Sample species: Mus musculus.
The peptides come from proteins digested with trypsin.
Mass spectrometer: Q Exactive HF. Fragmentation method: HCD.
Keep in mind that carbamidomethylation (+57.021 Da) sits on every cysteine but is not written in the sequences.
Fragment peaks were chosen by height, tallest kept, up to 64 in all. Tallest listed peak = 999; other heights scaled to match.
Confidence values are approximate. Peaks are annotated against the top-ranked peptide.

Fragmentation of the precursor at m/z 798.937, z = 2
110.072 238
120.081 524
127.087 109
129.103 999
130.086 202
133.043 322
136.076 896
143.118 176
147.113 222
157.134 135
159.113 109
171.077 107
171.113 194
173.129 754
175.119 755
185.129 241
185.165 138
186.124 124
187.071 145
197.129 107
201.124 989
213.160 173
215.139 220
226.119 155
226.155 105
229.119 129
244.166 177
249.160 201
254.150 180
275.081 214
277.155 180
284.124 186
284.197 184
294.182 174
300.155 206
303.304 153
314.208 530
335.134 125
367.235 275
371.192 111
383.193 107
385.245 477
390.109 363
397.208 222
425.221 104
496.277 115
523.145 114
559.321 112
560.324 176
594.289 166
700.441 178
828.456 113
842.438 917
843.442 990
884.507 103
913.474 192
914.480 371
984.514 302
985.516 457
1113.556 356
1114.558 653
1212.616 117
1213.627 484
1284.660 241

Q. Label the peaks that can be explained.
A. 175.119 (y1 +R), 559.321 (y5), 842.438 (y8 +PGE), 913.474 (y9 +A), 984.514 (y10 +A), 1113.556 (y11 +E), 1212.616 (y12 +V), 201.124 (b2 +TV), 314.208 (b3 +L), 385.245 (b4 +A), 367.235 (b4-H2O), 173.129 (a2), 226.119 (int. APG), 284.124 (int. PGE), 284.197 (int. VLA), 300.155 (int. AVE), 371.192 (int. AVEA), 397.208 (int. PGEL), 496.277 (int. PGELV), 843.442 (y8 13C)

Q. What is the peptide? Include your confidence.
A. {"TVLAVEAAPGELVGDR": "firm, 99%"}